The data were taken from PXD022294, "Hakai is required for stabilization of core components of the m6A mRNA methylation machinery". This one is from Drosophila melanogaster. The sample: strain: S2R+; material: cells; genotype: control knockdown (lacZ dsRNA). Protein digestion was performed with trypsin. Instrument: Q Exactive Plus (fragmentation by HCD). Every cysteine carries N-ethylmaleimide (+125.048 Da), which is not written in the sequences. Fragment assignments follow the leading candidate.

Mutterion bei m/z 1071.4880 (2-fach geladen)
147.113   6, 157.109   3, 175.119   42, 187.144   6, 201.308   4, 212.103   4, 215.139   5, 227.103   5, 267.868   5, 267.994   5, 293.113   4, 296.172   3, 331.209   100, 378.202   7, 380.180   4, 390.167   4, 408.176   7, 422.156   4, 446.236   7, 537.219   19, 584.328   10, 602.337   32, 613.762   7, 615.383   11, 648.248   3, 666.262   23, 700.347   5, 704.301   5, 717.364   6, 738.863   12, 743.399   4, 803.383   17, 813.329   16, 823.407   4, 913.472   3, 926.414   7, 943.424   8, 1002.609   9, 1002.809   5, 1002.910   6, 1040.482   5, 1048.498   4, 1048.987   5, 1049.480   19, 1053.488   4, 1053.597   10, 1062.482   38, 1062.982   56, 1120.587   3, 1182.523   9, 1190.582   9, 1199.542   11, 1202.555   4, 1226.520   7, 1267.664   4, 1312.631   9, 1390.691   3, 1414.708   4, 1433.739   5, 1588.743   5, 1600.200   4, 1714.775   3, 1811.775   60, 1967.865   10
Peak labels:
175.119 → y1 +R
331.209 → y3 +GV
446.236 → y4 +D
602.337 → y5 +R
717.364 → y6 +D
738.863 → y12++
803.383 → y13++ +E
408.176 → b3 +[+42.0106]-TTY
537.219 → b4 +E
666.262 → b5 +E
813.329 → b6 +F
926.414 → b7 +I
1182.523 → b9 +QQ
1811.775 → b14
1967.865 → b16 +GV
157.109 → y1-H2O
584.328 → y5-H2O
943.424 → y8-NH3
1199.542 → y10-NH3
1312.631 → y11-NH3
1588.743 → y13-NH3
227.103 → b2-H2O
390.167 → b3-H2O
648.248 → b5-H2O
380.180 → a3
1062.482 → prec-H2O++
1062.982 → prec-NH3++
293.113 → internal-YE
422.156 → internal-YEE
Peptide call: [+42.0106]-TTYEEFIQQNEDRDGVR (high)
Chemical formula: C90H136N26O35
Calculated mass: 2140.9661 Da
Precursor error: -2.2 ppm
Intensity explained: 73%
Backbone bonds with an ion: 11 of 16
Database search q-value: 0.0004
Organism: Drosophila melanogaster
Neutral mass: 2140.961 Da